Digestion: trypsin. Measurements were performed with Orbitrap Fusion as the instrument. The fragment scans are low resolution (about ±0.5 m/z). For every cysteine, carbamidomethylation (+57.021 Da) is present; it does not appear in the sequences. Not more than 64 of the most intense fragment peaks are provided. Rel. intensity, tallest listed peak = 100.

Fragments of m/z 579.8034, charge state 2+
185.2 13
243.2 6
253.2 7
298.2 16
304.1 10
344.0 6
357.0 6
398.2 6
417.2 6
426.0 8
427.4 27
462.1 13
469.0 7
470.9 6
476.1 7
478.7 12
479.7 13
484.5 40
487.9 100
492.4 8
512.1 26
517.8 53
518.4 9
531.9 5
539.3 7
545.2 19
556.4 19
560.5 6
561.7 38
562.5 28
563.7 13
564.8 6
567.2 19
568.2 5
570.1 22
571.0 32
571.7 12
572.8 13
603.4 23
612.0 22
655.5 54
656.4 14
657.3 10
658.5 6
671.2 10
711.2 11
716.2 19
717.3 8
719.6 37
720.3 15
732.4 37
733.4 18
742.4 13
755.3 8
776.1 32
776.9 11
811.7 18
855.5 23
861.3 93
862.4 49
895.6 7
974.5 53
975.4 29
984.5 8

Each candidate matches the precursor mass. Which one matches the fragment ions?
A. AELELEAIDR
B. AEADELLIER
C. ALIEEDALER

C - ALIEEDALER. Count the b and y ions that match: 5 for A, 6 for B and 15 for C.

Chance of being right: 99%
Matched peaks:
* 487.9 = y8 2+
* 861.3 = y7
* 974.5 = y8
* 862.4 = y7 M+1
* 732.4 = y6
* 571.0 = p-H2O 2+
* 975.4 = y8 M+1
* 427.4 = b4
* 855.5 = b8
* 603.4 = y5
* 556.4 = b5
* 733.4 = y6 M+1
* 298.2 = b3
* 742.4 = b7
* 185.2 = b2
* 671.2 = b6
* 304.1 = y2
* 984.5 = b9
* 417.2 = y3